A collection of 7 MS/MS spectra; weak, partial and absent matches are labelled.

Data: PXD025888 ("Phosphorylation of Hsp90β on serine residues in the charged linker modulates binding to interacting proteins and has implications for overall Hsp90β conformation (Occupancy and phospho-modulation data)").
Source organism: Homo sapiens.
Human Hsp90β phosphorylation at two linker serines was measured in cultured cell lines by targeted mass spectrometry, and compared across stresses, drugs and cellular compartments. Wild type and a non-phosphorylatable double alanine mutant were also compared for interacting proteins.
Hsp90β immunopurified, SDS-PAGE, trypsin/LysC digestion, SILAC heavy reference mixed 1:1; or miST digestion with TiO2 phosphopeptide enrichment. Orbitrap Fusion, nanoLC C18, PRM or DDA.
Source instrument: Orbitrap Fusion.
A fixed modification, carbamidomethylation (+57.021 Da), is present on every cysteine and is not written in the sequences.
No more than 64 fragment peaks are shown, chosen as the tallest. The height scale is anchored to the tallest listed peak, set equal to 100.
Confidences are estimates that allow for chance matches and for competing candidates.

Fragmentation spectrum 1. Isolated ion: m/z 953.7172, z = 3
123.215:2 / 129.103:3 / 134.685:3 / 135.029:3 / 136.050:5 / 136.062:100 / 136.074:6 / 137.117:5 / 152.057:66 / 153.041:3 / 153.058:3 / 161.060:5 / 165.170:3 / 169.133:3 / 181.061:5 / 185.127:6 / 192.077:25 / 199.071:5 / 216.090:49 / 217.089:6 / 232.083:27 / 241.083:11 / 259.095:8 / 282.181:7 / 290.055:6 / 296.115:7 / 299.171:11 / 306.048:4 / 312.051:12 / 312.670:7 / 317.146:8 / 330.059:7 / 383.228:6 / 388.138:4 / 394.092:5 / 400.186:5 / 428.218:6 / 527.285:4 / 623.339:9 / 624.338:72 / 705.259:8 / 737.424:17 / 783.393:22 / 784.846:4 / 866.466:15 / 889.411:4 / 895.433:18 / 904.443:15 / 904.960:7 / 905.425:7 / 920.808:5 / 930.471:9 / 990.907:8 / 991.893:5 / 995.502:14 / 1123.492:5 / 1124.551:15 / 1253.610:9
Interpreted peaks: y1 = 185.127 | b2-NH3 = 199.071 | y2 = 299.171 | y5²⁺ = 312.670 | b3 = 317.146 | internal-EEE = 388.138 | b4-H2O = 400.186 | y3 = 428.218 | y4 = 527.285 | y5 = 624.338 | b12-H3PO4²⁺ = 705.259 | y6 = 737.424 | y7 = 866.466 | y8 = 995.502 | y9 = 1124.551 | y10 = 1253.610
Rank 1: SQTTTER[Label:13C(6)15N(4)]DS[Phospho]DT[Phospho]DVEEEELPVENR[Label:13C(6)15N(4)] - unlikely, 25%; alternatively SQTT[Phospho]TER[Label:13C(6)15N(4)]DS[Phospho]DTDVEEEELPVENR[Label:13C(6)15N(4)] - unlikely, 25%; alternatively SQTTT[Phospho]ER[Label:13C(6)15N(4)]DS[Phospho]DTDVEEEELPVENR[Label:13C(6)15N(4)] - unlikely, 20%; alternatively SQTT[Phospho]TER[Label:13C(6)15N(4)]DSDT[Phospho]DVEEEELPVENR[Label:13C(6)15N(4)] - unlikely, 10%
Measured neutral mass: 2858.130 Da

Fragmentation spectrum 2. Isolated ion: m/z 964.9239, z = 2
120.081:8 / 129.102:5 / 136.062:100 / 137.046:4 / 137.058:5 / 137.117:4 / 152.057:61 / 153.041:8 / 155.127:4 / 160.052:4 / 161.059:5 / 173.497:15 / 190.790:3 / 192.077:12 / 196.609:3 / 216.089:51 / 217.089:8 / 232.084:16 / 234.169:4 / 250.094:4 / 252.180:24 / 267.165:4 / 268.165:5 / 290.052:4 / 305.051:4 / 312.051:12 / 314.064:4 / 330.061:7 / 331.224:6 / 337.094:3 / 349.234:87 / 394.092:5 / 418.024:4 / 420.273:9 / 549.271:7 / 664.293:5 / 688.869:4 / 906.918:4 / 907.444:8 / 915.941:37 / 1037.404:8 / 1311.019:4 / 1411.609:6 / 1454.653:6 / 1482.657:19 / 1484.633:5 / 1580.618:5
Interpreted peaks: imm(F) = 120.081 | y1-H2O = 137.117 | y1 = 155.127 | y2-H2O = 234.169 | y2 = 252.180 | b2 = 268.165 | y3-H2O = 331.224 | y3 = 349.234 | y4 = 420.273 | b5-H3PO4 = 549.271 | b6-H3PO4 = 664.293 | precursor-H3PO4²⁺ = 915.941 | b9-H3PO4 = 1037.404 | b12-H3PO4 = 1411.609 | b13 = 1580.618
Rank 1: R[Label:13C(6)15N(4)]TPS[Phospho]DDEEDNLFAPPK[Label:13C(6)15N(2)] - probable, 90%; alternatively R[Label:13C(6)15N(4)]T[Phospho]PSDDEEDNLFAPPK[Label:13C(6)15N(2)] - unlikely, 10%
Measured neutral mass: 1927.833 Da

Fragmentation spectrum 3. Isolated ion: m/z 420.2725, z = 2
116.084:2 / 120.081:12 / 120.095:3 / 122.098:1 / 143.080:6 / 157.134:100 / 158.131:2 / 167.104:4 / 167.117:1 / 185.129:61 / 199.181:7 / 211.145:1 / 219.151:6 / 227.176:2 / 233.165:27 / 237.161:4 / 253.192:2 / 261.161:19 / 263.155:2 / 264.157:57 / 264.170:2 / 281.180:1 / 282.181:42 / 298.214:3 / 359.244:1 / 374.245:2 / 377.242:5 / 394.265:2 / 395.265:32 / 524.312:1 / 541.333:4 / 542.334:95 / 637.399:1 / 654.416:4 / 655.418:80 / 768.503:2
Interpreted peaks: imm(F) = 120.081 | a2 = 157.134 | b2-H2O = 167.117 | b2 = 185.129 | internal-LL-CO = 199.181 | internal-IP = 211.145 | internal-LL = 227.176 | internal-LF-CO = 233.165 | internal-LF = 261.161 | y4-NH3²⁺ = 263.155 | y2-H2O = 264.170 | y2 = 282.181 | b3 = 298.214 | internal-LLF = 374.245 | y3 = 395.265 | y4 = 542.334 | b6 = 655.418 | y6 = 768.503
Rank 1: ALLFIPR[Label:13C(6)15N(4)] - confident, 98%
Measured neutral mass: 838.530 Da

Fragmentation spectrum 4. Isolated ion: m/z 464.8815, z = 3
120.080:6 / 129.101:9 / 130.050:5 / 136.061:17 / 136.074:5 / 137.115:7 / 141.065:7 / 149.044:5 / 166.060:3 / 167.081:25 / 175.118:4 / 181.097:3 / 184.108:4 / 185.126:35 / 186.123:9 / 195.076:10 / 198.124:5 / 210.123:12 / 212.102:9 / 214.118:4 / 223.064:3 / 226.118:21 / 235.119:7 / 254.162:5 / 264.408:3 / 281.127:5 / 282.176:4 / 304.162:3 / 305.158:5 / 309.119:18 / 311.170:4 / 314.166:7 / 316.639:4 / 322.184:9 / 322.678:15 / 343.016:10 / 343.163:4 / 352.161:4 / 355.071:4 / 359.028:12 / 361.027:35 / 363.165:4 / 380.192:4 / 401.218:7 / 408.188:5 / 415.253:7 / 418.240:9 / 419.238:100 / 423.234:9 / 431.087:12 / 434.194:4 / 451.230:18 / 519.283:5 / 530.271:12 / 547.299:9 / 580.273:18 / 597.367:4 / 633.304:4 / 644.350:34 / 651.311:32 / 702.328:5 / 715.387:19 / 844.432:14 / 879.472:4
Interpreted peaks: b2-H3PO4 = 141.065 | internal-PN-CO = 184.108 | y1 = 185.126 | internal-NV-CO = 186.123 | internal-PQ-CO = 198.124 | y3²⁺ = 210.123 | internal-PN = 212.102 | internal-NV = 214.118 | internal-PQ = 226.118 | internal-PH = 235.119 | y2-NH3 = 305.158 | internal-PNV = 311.170 | y5-NH3²⁺ = 314.166 | y2 = 322.184 | y5²⁺ = 322.678 | internal-NVE = 343.163 | b4-H3PO4 = 352.161 | y3 = 419.238 | b5-H3PO4 = 451.230 | y4-NH3 = 530.271 | y4 = 547.299 | b6-H3PO4 = 580.273 | y5 = 644.350 | b7-H3PO4 = 651.311 | y6 = 715.387 | y7 = 844.432
Rank 1: AS[Phospho]PNVEAPQPHR[Label:13C(6)15N(4)] - confident, 99%
From protein: Lipopolysaccharide-responsive and beige-like anchor protein (LRBA, P50851); Measured neutral mass: 1391.623 Da

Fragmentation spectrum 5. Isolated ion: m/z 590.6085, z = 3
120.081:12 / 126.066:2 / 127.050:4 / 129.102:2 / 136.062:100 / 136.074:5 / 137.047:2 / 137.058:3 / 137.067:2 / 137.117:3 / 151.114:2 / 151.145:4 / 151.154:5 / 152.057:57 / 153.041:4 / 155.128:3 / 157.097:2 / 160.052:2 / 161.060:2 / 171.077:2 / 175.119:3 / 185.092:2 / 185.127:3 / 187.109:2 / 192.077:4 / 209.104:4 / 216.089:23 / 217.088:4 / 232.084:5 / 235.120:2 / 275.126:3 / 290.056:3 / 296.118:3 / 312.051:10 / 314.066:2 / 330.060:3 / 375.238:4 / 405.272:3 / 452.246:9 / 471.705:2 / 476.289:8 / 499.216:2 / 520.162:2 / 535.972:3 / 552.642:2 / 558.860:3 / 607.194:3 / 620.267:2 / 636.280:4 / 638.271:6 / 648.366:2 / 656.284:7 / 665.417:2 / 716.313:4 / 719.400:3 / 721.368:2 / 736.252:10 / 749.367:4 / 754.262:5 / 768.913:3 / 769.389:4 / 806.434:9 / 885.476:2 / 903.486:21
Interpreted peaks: imm(F) = 120.081 | y1-H2O = 137.117 | y1 = 155.128 | b2 = 209.104 | y3 = 405.272 | y8²⁺ = 452.246 | internal-PSANE = 499.216 | b5 = 520.162 | b6 = 607.194 | internal-PSANEH = 636.280 | y5 = 648.366 | b7-H3PO4 = 656.284 | y6 = 719.400 | b7-H2O = 736.252 | b7 = 754.262 | y7 = 806.434 | y8-H2O = 885.476 | y8 = 903.486
Rank 1: HAS[Phospho]SGSFLPSANEHLK[Label:13C(6)15N(2)] - likely, 65%; alternatively HASS[Phospho]GSFLPSANEHLK[Label:13C(6)15N(2)] - unlikely, 30%
From protein: Glutaredoxin-3 (GLRX3, O76003); Measured neutral mass: 1768.804 Da

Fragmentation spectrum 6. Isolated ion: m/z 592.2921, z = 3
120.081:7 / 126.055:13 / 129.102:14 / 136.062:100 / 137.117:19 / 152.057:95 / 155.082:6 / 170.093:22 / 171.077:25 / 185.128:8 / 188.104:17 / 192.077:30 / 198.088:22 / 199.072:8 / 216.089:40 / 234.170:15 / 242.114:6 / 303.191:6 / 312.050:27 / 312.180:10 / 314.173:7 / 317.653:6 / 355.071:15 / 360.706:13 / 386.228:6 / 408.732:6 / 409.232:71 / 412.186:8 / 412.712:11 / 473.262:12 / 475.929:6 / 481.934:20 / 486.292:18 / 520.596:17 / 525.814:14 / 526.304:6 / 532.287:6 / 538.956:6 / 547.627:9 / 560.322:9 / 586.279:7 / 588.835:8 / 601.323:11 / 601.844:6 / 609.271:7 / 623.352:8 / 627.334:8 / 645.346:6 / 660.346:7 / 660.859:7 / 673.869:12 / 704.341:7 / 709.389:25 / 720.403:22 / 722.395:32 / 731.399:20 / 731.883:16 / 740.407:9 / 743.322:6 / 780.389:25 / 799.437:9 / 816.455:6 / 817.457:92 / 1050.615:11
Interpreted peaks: y1 = 185.128 | a2 = 188.104 | b2-H2O = 198.088 | b2-NH3 = 199.072 | internal-SPG = 242.114 | y5²⁺ = 312.180 | y6²⁺ = 360.706 | y7²⁺ = 409.232 | y4 = 486.292 | y14³⁺ = 520.596 | y9²⁺ = 525.814 | y10-H3PO4²⁺ = 560.322 | y5 = 623.352 | y6 = 720.403 | y14-H3PO4²⁺ = 731.399 | y14²⁺ = 780.389 | y7 = 817.457 | y9 = 1050.615
Rank 1: QSPGSTS[Phospho]PK[Label:13C(6)15N(2)]PPHTLSR[Label:13C(6)15N(4)] - probable, 95%
From protein: Ribosomal RNA-processing protein 8 (RRP8, O43159); Measured neutral mass: 1773.854 Da

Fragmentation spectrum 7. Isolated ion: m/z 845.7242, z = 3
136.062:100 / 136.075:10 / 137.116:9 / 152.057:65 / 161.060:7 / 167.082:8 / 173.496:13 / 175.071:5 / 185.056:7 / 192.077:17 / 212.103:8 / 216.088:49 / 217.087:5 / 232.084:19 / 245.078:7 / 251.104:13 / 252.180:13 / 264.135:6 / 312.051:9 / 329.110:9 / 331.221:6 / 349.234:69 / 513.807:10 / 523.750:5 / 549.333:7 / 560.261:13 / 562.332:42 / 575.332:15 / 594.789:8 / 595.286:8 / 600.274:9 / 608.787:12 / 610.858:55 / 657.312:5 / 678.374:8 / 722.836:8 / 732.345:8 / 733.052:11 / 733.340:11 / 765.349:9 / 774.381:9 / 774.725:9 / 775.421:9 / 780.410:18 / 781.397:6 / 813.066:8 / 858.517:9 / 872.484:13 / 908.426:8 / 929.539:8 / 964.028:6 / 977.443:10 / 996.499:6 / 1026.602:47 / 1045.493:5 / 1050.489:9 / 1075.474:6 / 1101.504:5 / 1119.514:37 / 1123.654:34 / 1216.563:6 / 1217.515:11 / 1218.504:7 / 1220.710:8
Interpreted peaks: no ion series assigned
Rank 1: no reliable match
Measured neutral mass: 2534.151 Da